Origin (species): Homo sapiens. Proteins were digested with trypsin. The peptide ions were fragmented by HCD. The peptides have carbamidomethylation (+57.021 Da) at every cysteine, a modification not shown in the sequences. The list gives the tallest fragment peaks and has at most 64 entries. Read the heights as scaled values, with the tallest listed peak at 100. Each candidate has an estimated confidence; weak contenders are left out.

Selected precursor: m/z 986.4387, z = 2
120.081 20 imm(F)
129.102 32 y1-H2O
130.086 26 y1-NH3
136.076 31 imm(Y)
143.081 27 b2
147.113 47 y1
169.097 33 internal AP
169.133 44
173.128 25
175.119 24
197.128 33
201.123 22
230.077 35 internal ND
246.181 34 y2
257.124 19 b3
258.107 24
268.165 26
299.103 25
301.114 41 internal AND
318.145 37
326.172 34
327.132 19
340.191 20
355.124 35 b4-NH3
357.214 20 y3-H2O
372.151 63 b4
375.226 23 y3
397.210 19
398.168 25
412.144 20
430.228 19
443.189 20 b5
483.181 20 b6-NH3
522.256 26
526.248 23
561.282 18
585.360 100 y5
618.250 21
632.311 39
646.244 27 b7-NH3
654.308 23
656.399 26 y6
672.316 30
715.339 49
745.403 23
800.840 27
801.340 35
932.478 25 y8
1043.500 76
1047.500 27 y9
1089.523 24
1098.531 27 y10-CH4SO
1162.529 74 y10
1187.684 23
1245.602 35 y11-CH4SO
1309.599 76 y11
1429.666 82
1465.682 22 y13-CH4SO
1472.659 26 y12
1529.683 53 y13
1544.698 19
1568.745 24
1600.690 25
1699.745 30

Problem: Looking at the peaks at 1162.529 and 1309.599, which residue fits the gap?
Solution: Spacing 147.070 -> phenylalanine (F), residue mass 147.068.

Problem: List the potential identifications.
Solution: AANDAGYFN(+0.98)DEM(+15.99)APIEVK, probability 99%

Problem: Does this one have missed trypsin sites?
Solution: Missed cleavages: none.

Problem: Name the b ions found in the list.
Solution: b2, b3, b4 and b5.

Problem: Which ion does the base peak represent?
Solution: The peak at m/z 585.360 is the ion y5, which here means the last 5 residues (PIEVK), charge 1+.

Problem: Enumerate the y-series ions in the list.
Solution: y1, y2, y3, y5, y6, y8, y9, y10, y11, y12 and y13.